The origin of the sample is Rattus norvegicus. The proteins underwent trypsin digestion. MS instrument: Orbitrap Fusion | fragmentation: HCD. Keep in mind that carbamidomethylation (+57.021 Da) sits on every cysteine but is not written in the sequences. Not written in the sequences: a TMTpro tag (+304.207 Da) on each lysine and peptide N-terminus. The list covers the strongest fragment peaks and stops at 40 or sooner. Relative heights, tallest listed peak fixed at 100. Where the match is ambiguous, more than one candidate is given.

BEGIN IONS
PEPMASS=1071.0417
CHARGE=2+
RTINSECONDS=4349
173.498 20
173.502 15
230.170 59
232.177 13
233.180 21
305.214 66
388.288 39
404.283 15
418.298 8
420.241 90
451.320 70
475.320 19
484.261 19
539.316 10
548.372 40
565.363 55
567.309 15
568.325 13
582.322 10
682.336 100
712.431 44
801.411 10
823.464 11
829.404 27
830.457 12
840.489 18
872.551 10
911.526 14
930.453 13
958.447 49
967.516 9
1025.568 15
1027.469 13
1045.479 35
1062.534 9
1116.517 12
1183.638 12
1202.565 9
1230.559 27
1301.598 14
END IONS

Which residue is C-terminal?
It is lysine (K).

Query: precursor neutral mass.
Neutral mass = 2 × (m/z − 1.00728) = 2140.069 Da.

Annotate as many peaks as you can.
451.320 = y1 | 565.363 = y2 | 712.431 = y3 | 840.489 = y4 | 911.526 = y5 | 1025.568 = y6 | 1183.638 = y8 | 420.241 = b1 | 567.309 = b2 | 682.336 = b3 | 829.404 = b4 | 958.447 = b5 | 1045.479 = b6 | 1116.517 = b7 | 1230.559 = b8 | 1301.598 = b9 | 823.464 = y4-17 | 1027.469 = b6-18 | 539.316 = a2 | 801.411 = a4 | 930.453 = a5 | 1202.565 = a8 | 1062.534 = p-17^2 | 305.214 = whole tag

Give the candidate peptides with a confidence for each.
DFDFESANAQFNK
Probability: 0.99

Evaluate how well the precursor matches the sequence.
The calculated m/z is 1071.0434, so the error is -1.6 ppm.